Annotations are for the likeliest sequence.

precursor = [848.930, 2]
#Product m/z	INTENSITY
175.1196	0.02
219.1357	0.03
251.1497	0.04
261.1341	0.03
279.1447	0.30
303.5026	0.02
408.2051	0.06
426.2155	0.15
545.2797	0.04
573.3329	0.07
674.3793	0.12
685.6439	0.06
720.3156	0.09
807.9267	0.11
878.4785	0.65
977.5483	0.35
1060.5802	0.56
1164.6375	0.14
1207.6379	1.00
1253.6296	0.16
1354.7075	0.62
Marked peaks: 175.1196 [y1] | 573.3329 [y5] | 674.3793 [y6] | 878.4785 [y8] | 977.5483 [y9] | 279.1447 [b2] | 426.2155 [b3] | 720.3156 [b5] | 1060.5802 [y10-CH4SO] | 1253.6296 [y11-H2O] | 1354.7075 [y12-CH4SO] | 261.1341 [b2-H2O] | 408.2051 [b3-H2O] | 251.1497 [a2]
Sequence: (fo)-LHFFM(ox)VGFTPLTSR
Probability: 90%
Modified residues: formylation on the N-terminus and oxidation on M5
Formula: C80H117N19O20S
Explained intensity: 70%
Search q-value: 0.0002
Protein: Tubulin beta-1/beta-2 chain (TUBB1, P04690)
Location: 263-276
Protein's organism: Chlamydomonas reinhardtii
Neutral mass: 1695.845 Da

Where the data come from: The biological material was derived from Chlamydomonas reinhardtii. Digestion protease: trypsin. Spectra were acquired on Q Exactive HF.